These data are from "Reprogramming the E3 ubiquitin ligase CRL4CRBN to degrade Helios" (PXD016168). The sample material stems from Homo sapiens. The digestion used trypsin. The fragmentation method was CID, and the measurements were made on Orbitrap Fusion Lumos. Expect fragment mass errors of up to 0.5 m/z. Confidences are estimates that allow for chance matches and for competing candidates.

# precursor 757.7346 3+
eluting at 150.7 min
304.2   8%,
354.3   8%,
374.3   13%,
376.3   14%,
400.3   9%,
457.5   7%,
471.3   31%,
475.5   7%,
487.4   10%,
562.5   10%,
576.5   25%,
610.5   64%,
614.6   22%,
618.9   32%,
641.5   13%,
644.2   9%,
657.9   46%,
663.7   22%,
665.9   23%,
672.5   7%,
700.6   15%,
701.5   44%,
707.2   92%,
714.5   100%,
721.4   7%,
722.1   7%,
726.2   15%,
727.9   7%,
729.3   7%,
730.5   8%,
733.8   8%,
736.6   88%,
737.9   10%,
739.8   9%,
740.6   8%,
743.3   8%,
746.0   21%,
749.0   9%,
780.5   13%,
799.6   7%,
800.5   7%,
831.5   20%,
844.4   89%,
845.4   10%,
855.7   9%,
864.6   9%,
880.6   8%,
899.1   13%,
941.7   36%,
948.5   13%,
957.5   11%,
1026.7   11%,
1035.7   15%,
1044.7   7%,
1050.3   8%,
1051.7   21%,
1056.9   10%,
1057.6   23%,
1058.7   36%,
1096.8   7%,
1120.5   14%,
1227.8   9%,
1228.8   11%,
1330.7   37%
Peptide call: [TMT6plex]-AVPIPPHPIYIPPSM[Oxidation]MEH (confidence 50%); or [TMT6plex]-AVPIPPHPIYIPPSMM[Oxidation]EH (confidence 50%)
Localization is not certain.
Taxon: Homo sapiens
Neutral mass: 2270.182 Da
Interpreted peaks, taking the likeliest candidate:
304.2   8% = unassigned,
354.3   8% = b5++,
374.3   13% = y6++,
376.3   14% = unassigned,
400.3   9% = b2+,
457.5   7% = unassigned,
471.3   31% = b7++,
475.5   7% = unassigned,
487.4   10% = unassigned,
562.5   10% = unassigned,
576.5   25% = b9++,
610.5   64% = b4+,
614.6   22% = unassigned,
618.9   32% = unassigned,
641.5   13% = unassigned,
644.2   9% = unassigned,
657.9   46% = b10++,
663.7   22% = unassigned,
665.9   23% = y11++,
672.5   7% = unassigned,
700.6   15% = unassigned,
701.5   44% = unassigned,
707.2   92% = unassigned,
714.5   100% = b11++,
721.4   7% = unassigned,
722.1   7% = unassigned,
726.2   15% = unassigned,
727.9   7% = unassigned,
729.3   7% = y6-H2O+,
730.5   8% = unassigned,
733.8   8% = unassigned,
736.6   88% = unassigned,
737.9   10% = unassigned,
739.8   9% = unassigned,
740.6   8% = unassigned,
743.3   8% = unassigned,
746.0   21% = unassigned,
749.0   9% = unassigned,
780.5   13% = unassigned,
799.6   7% = unassigned,
800.5   7% = unassigned,
831.5   20% = y14++,
844.4   89% = y7+,
845.4   10% = y7+ 13C,
855.7   9% = unassigned,
864.6   9% = unassigned,
880.6   8% = unassigned,
899.1   13% = unassigned,
941.7   36% = b7+,
948.5   13% = unassigned,
957.5   11% = y8+,
1026.7   11% = unassigned,
1035.7   15% = unassigned,
1044.7   7% = unassigned,
1050.3   8% = unassigned,
1051.7   21% = unassigned,
1056.9   10% = unassigned,
1057.6   23% = unassigned,
1058.7   36% = b17++,
1096.8   7% = unassigned,
1120.5   14% = y9+,
1227.8   9% = unassigned,
1228.8   11% = unassigned,
1330.7   37% = y11+